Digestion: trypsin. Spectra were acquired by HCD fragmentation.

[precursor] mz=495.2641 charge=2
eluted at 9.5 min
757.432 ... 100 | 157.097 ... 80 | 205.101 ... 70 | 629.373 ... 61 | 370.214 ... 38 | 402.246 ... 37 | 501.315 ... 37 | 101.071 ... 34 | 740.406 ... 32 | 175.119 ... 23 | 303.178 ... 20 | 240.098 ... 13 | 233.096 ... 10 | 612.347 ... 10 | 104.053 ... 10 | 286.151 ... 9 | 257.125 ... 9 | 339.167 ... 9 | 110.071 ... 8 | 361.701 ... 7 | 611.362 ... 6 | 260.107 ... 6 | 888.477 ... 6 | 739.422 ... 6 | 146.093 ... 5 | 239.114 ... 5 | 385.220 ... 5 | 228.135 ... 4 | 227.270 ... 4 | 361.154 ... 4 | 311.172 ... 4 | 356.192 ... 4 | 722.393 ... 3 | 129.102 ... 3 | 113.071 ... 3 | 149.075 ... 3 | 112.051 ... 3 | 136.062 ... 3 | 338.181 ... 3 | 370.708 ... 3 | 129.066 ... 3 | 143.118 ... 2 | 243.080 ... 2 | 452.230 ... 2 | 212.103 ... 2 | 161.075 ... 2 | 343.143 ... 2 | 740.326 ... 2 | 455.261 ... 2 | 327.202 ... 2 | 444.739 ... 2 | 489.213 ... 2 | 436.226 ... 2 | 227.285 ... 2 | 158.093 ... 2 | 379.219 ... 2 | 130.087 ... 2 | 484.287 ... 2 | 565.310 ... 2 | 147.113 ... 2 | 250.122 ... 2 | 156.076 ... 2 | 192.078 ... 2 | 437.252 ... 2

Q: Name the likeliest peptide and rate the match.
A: TMQQVVQR (99%)

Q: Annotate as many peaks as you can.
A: 757.43 y6 | 205.10 a2 | 629.37 y5 | 402.25 y3 | 501.32 y4 | 101.07 immonium Q | 740.41 y6-NH3 | 175.12 y1 | 303.18 y2 | 233.10 b2 | 612.35 y5-NH3 | 104.05 immonium M | 286.15 y2-NH3 | 257.13 internal QQ | 260.11 internal MQ | 888.48 y7 | 385.22 y3-NH3 | 228.14 internal QV | 361.15 b3 | 356.19 internal QQV | 370.71 y6-NH3 2+ | 343.14 b3-H2O | 455.26 internal QQVV | 327.20 internal QVV | 444.74 y7 2+ | 489.21 b4 | 436.23 y7-NH3 2+ | 158.09 y1-NH3 | 379.22 y6 2+ | 484.29 y4-NH3

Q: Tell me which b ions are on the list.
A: b2, b3 and b4.

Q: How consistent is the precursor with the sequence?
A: Calc. m/z 495.2635, error +1.3 ppm.

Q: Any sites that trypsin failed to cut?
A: Zero.